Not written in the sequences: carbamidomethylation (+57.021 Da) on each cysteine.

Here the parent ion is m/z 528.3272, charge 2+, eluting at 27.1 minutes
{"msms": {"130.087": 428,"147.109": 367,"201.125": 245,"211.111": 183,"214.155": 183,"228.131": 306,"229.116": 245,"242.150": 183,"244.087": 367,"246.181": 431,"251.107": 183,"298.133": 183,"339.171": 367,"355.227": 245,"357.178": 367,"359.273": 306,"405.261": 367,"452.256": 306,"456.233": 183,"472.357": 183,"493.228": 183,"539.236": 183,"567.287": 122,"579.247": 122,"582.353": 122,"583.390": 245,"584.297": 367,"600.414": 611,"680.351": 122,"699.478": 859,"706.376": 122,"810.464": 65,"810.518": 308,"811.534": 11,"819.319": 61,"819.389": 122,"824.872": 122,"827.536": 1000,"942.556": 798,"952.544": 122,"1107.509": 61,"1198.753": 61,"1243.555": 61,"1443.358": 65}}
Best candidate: LDQVQLIVK
Assignment confidence: 99%
Mods: none | Monoisotopic mass: 1054.6386 Da | Intensity explained: 63% | Cleavages seen: 6 of 8
Assigned peaks:
246.181: y2+
472.357: y4+
600.414: y5+
699.478: y6+
827.536: y7+
942.556: y8+
229.116: b2+
357.178: b3+
584.297: b5+
810.464: b7+
130.087: y1-NH3+
583.390: y5-NH3+
810.518: y7-NH3+
211.111: b2-H2O+
339.171: b3-H2O+
567.287: b5-NH3+
680.351: b6-NH3+
201.125: a2+
214.155: internal QL-CO
242.150: internal QL

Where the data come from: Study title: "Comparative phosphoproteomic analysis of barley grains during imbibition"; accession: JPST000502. Embryos from imbibed half-grains were extracted in 8 M urea, digested with Lys-C and trypsin, and SDB-XC desalted. Phosphopeptides were enriched by HAMMOC titania tips and analysed by LC-MS/MS on a TripleTOF 5600. Conditions of this sample: organism: Hordeum vulgare; strain: Golden Promise; material: embryo; extract: phosphopeptide enrichment (HAMMOC, titania). Enzymatic digestion was performed using trypsin. Instrument of acquisition: TripleTOF 5600.